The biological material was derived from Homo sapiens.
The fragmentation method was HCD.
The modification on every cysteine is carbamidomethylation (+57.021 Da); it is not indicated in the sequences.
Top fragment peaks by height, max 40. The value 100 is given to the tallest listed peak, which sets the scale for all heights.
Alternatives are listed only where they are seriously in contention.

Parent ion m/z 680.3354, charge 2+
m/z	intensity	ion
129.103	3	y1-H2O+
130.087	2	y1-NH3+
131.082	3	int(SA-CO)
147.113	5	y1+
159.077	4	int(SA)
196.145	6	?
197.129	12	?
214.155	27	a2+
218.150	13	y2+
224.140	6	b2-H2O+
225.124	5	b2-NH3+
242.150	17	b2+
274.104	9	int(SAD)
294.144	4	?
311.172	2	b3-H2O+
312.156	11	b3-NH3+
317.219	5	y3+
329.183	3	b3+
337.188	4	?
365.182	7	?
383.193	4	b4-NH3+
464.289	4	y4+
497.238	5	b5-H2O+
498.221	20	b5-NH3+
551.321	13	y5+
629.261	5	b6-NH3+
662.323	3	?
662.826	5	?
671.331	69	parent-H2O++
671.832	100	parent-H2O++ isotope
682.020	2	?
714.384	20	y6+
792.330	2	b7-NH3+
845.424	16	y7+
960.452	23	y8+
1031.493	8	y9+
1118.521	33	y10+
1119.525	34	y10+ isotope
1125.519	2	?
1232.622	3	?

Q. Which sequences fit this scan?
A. QLSADMYSFVAK - high, 99%

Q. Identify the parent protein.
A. Rho GTPase-activating protein 44 (ARHGAP44, Q17R89), residues 196 to 207.

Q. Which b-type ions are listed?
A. b2 and b3.

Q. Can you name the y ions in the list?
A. y1, y2, y3, y4, y5, y6, y7, y8, y9 and y10.